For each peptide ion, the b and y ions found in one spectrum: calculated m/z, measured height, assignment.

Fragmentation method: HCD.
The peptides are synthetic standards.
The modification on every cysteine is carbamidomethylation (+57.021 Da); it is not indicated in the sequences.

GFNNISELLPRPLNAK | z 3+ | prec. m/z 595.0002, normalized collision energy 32
147.113 5 y1
205.097 13 b2
218.150 4 y2
319.140 4 b3
332.193 2 y3
398.245 10 y7++
433.183 5 b4
454.787 10 y8++
511.329 14 y9++
542.330 3 y5
546.267 4 b5
575.851 15 y10++
619.367 100 y11++
675.909 24 y12++
698.431 1 y6
732.930 14 y13++
789.952 17 y14++
795.484 44 y7
908.568 11 y8
1021.652 8 y9
1150.694 3 y10
1237.726 11 y11

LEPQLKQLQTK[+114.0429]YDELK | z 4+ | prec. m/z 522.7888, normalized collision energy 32
147.113 49 y1
243.134 71 b2
260.197 43 y2
389.239 15 y3
455.237 5 y6++
504.266 24 y4
505.761 13 y7++
581.329 5 b5
590.340 11 b10++
616.007 100 y14+++
667.330 72 y5
754.409 23 y11++
810.951 34 y12++
837.483 7 b7
850.454 7 b13++
874.981 13 y13++
909.468 20 y6
1010.515 40 y7
1251.658 6 y9
1379.717 5 y10

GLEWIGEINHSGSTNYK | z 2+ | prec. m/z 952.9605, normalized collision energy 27
147.113 7 y1
171.113 13 b2
300.155 33 b3
310.176 13 y2
486.235 47 b4
599.319 20 b5
653.805 20 y12++
669.320 13 y6
710.347 20 y13++
756.352 13 y7
785.383 13 b7
803.386 40 y14++
867.908 27 y15++
893.411 20 y8
1007.454 27 y9
1120.538 20 y10
1236.601 7 b11
1249.581 13 y11
1306.602 100 y12
1419.686 27 y13
1595.745 13 b15